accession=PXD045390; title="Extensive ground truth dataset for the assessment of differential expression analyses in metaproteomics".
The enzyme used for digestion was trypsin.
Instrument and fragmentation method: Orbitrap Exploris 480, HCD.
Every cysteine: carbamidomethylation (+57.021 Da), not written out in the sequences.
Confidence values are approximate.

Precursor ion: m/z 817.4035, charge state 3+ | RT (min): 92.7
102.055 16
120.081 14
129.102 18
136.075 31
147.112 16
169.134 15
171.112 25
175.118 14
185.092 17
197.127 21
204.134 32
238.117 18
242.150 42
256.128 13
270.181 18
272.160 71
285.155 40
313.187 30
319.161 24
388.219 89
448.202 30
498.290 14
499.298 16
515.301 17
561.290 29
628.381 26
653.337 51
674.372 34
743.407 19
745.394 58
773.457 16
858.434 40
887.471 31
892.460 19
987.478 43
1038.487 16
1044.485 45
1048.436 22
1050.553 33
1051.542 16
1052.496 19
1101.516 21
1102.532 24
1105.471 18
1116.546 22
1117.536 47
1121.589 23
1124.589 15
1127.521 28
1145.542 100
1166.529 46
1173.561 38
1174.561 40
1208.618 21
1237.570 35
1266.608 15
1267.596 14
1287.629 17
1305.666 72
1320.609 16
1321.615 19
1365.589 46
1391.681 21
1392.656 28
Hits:
1. RGSITIDDEGTPSAYNVLIEN(+0.98)GK, probability 99%
Modified residues: deamidation on N21; Chemical formula: C104H168N28O40; Monoisotopic mass: 2449.1973 Da; Precursor neutral mass: 2449.189 Da; Order taken from the database: R1-T5, N16-V17
Fragment assignments:
102.055 16 imm. E
120.081 14 ?
129.102 18 y1-H2O
136.075 31 imm. Y
147.112 16 y1
169.134 15 ?
171.112 25 ?
175.118 14 ?
185.092 17 ?
197.127 21 ?
204.134 32 y2
238.117 18 int. GTP-H2O
242.150 42 ?
256.128 13 int. GTP
270.181 18 ?
272.160 71 ?
285.155 40 ?
313.187 30 ?
319.161 24 y3
388.219 89 ?
448.202 30 y4
498.290 14 ?
499.298 16 ?
515.301 17 b5
561.290 29 y5
628.381 26 b6
653.337 51 y12 2+
674.372 34 y6
743.407 19 b7
745.394 58 ?
773.457 16 ?
858.434 40 b8
887.471 31 y8
892.460 19 ?
987.478 43 b9
1038.487 16 ?
1044.485 45 b10
1048.436 22 ?
1050.553 33 y9
1051.542 16 ?
1052.496 19 ?
1101.516 21 ?
1102.532 24 ?
1105.471 18 ?
1116.546 22 ?
1117.536 47 ?
1121.589 23 y10
1124.589 15 ?
1127.521 28 b11-H2O
1145.542 100 b11
1166.529 46 ?
1173.561 38 ?
1174.561 40 ?
1208.618 21 y11
1237.570 35 ?
1266.608 15 ?
1267.596 14 ?
1287.629 17 ?
1305.666 72 y12
1320.609 16 ?
1321.615 19 ?
1365.589 46 ?
1391.681 21 ?
1392.656 28 ?